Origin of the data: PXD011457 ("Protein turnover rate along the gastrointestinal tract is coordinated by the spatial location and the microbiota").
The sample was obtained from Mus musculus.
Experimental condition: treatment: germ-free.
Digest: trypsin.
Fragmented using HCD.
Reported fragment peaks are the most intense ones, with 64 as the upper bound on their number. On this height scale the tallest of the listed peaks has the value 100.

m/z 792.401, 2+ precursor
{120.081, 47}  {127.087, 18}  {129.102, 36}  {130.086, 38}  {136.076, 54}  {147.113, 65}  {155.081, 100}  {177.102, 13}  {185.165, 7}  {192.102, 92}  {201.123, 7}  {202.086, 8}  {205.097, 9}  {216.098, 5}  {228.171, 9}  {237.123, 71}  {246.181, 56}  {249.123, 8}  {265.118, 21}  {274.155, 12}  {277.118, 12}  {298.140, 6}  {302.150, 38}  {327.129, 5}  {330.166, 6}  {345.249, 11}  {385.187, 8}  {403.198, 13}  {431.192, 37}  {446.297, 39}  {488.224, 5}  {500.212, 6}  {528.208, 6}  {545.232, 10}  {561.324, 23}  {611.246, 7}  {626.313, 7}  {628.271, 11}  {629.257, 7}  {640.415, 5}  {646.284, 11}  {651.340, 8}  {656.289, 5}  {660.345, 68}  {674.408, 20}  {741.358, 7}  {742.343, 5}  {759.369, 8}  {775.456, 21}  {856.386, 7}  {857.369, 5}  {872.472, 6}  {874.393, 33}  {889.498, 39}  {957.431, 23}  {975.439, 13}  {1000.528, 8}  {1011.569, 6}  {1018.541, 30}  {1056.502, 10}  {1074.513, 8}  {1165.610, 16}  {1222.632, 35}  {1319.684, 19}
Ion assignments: 147.113 y1, 246.181 y2, 345.249 y3, 446.297 y4, 561.324 y5, 674.408 y6, 775.456 y7, 889.498 y8, 1018.541 y9, 1165.610 y10, 1222.632 y11, 1319.684 y12, 660.345 y12^2+, 265.118 b2, 129.102 y1-H2O, 130.086 y1-NH3, 228.171 y2-H2O, 872.472 y8-NH3, 1000.528 y9-H2O, 651.340 y12-H2O^2+, 237.123 a2, 127.087 PG-CO internal, 155.081 PG internal, 177.102 GF-CO internal, 201.123 TV internal, 205.097 GF internal, 216.098 NT internal, 249.123 FE-CO internal, 277.118 FE internal, 302.150 PGF internal, 330.166 TLD internal, 403.198 TPGF internal, 431.192 PGFE internal, 545.232 PGFEN internal, 646.284 PGFENT internal, 120.081 imm. F, 136.076 imm. Y
Best match: YTPGFENTLDTVVK [99%]
Monoisotopic mass: 1582.7879 Da
Species: Mus musculus
Precursor neutral mass: 1582.787 Da
Residues whose order the peaks leave open: Y1-T2